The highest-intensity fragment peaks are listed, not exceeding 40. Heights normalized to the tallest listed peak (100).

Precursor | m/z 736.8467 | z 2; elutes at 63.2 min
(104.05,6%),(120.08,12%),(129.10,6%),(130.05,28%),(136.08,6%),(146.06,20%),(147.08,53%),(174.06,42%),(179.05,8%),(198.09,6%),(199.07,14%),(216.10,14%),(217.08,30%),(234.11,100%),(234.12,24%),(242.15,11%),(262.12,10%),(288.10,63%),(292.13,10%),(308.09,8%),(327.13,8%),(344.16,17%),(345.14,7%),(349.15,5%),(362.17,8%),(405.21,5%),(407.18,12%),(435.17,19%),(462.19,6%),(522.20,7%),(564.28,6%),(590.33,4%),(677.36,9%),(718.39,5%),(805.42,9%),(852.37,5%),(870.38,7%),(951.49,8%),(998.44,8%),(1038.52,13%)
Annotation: {"104.05": "Imm-M", "120.08": "Imm-F", "130.05": "y1-17", "136.08": "Imm-Y", "146.06": "a1", "147.08": "y1", "174.06": "b1", "216.10": "y2-18", "217.08": "y2-17", "234.11": "y2", "234.12": "internal NF-28", "242.15": "internal QL", "262.12": "internal NF", "288.10": "b2", "292.13": "internal YQ", "344.16": "y3-18", "345.14": "y3-17", "349.15": "internal NFS", "362.17": "y3", "405.21": "internal YQL", "407.18": "a3", "435.17": "b3", "522.20": "b4", "852.37": "b7-18", "870.38": "b7", "951.49": "y8", "998.44": "b8", "1038.52": "y9"}
Candidate sequences:
1. [Acetyl]-MNFSGKYQLQSQ [0.99]
PTMs: acetylation on the N-terminus
Molecular formula: C64H97N17O21S
Theoretical neutral mass: 1471.6766 Da
Share of listed intensity explained: 86%
Bond coverage: 9 of 11
From protein: Fatty acid-binding protein, liver (Fabp1, P12710)
Protein positions: 1-12
Neutral mass: 1471.679 Da
Residues the ladder does not order: G5-Y7

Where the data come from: Sample source (organism): Mus musculus. The peptides went into the measurement without being digested by a protease. Fragmented using HCD.